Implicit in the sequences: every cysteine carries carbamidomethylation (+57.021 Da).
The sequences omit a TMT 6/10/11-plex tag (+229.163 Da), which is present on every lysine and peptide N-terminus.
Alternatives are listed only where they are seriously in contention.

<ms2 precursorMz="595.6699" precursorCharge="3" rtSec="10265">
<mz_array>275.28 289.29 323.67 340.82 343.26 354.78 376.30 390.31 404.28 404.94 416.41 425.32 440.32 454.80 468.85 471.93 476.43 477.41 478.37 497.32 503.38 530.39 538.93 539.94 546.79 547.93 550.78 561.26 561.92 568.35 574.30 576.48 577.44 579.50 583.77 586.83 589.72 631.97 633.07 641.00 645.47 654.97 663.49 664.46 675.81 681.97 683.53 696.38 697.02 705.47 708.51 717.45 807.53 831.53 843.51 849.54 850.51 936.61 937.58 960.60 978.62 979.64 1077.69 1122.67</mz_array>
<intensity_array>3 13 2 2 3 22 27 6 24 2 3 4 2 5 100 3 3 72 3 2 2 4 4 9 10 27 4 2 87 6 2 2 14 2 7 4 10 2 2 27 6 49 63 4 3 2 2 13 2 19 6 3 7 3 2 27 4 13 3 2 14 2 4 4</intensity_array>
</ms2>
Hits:
* LPHMVEWWTK (prob. 99%)
Modifications: only the fixed ones | Calculated monoisotopic mass: 1783.9849 Da | Error: +1.6 ppm | Intensity explained: 79% | Species: Homo sapiens | Neutral mass: 1783.988 Da
Peak assignments:
289.29,b3++
343.26,b1
354.78,b4++
376.30,y1
404.28,b5++
425.32,y4++
440.32,b2
468.85,b6++
477.41,y2
478.37,y2 iso1
530.39,y6-H2O++
561.92,b7++
577.44,b3
589.72,precursor-H2O+++
645.47,y3-H2O
654.97,b8++
663.49,y3
696.38,b9-H2O++
705.47,b9++
708.51,b4
807.53,b5
831.53,y4-H2O
849.54,y4
850.51,y4 iso1
936.61,b6
937.58,b6 iso1
978.62,y5
979.64,y5 iso1
1077.69,y6
1122.67,b7

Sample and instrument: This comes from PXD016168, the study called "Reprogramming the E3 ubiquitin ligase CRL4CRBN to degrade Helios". Organism: Homo sapiens. Sample details: run type: fraction series; strain: Jurkat; material: cells; health: T-cell acute lymphoblastic leukemia cell line; time: 4 hours; tmt channels: vehicle (DMSO) x3, ALV1 1 µM, ALV2 1 µM; fraction: 11. Digestion was done with trypsin. Precursors were fragmented using CID; instrument: Orbitrap Fusion Lumos. Low-resolution MS/MS; allow 0.5 m/z on fragment masses.